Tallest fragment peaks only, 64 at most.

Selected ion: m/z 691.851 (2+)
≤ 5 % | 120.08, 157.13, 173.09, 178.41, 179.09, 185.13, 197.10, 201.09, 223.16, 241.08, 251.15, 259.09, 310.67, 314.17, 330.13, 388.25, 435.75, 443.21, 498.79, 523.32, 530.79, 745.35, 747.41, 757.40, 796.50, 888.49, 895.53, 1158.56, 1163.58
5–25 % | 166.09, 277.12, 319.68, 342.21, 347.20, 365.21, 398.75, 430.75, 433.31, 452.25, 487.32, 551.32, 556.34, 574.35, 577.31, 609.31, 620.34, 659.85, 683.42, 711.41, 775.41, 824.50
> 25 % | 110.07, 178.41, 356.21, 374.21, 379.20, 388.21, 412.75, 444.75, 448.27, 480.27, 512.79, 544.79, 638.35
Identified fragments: {"166.09": "y1", "745.35": "y6", "452.25": "b1", "551.32": "b2", "638.35": "b3", "775.41": "b4", "388.21": "b4^2", "888.49": "b5", "444.75": "b5^2", "480.27": "b6^2", "544.79": "b7^2", "609.31": "b8^2", "277.12": "y2-H2O", "487.32": "b2-CH4SO", "574.35": "b3-CH4SO", "620.34": "b3-H2O", "711.41": "b4-CH4SO", "757.40": "b4-H2O", "379.20": "b4-H2O^2", "824.50": "b5-CH4SO", "435.75": "b5-H2O^2", "895.53": "b6-CH4SO", "523.32": "a2", "747.41": "a4", "659.85": "parent-CH4SO^2", "157.13": "internal-LA-CO", "173.09": "internal-AE-CO", "185.13": "internal-LA", "201.09": "internal-AE", "223.16": "internal-HL-CO", "241.08": "internal-EE-H2O", "251.15": "internal-HL", "259.09": "internal-EE", "314.17": "internal-LAE", "330.13": "internal-AEE", "443.21": "internal-LAEE", "110.07": "H immonium", "120.08": "F immonium"}
First choice: [TMTpro]-M[Oxidation]VSHLAEEF, 0.99
Modifications: a TMTpro tag on the N-terminus and oxidation on M1 | Formula: C55[13C]7H96N12[15N]2O19S | Share of listed intensity explained: 58% | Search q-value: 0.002 | Measured neutral mass: 1381.687 Da | Residues the ladder does not order: none

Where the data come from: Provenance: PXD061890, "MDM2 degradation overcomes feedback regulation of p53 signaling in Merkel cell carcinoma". The sample analysed here came from Homo sapiens. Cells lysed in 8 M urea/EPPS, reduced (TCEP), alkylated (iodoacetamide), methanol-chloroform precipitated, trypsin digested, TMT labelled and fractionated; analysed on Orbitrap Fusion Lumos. Digested with trypsin. The measurements used Orbitrap Fusion Lumos as the mass spectrometer and HCD for fragmentation.